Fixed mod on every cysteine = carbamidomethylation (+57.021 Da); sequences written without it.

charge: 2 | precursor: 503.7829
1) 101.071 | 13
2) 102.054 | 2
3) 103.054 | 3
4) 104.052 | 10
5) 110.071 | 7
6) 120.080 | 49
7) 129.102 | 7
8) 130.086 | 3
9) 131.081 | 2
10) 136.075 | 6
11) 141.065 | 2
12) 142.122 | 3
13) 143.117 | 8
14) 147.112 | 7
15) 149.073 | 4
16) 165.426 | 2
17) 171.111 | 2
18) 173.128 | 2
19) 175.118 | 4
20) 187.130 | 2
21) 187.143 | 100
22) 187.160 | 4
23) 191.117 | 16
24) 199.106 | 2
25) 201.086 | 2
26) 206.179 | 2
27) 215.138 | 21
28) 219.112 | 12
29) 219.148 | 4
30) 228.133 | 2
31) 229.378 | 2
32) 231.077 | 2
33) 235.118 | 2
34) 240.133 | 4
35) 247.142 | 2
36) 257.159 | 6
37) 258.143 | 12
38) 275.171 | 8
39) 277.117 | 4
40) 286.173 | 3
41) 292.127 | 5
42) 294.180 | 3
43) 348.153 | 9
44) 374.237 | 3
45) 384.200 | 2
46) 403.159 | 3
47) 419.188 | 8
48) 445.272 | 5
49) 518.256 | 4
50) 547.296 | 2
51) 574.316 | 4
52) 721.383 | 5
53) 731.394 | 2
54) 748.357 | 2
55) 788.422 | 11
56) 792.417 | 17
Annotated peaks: {"147.112": "y1+ +K", "275.171": "y2+ +Q", "374.237": "y3+ +V", "445.272": "y4+ +A", "574.316": "y5+ +E", "721.383": "y6+ +F", "792.417": "y7+ +A", "215.138": "b2+ +TL", "286.173": "b3+ +A", "129.102": "y1-H2O+", "130.086": "y1-NH3+", "257.159": "y2-H2O+", "258.143": "y2-NH3+", "187.143": "a2+", "143.117": "AV-CO internal", "171.111": "AV internal", "191.117": "AF-CO internal", "201.086": "EA internal", "219.112": "AF internal", "228.133": "VQ internal", "277.117": "FE internal", "348.153": "AFE internal", "419.188": "AFEA internal", "101.071": "Imm-Q", "102.054": "Imm-E", "120.080": "Imm-F"}
Rank 1: TLAFEAVQK (high)
Chemical formula: C46H75N11O14
Theoretical neutral mass: 1005.5495 Da
Backbone bonds with an ion: 7 of 8
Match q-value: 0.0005
Order not fixed by the main ion series: T1-L2

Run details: The proteins underwent trypsin digestion. Instrument: Q Exactive; fragmentation: HCD.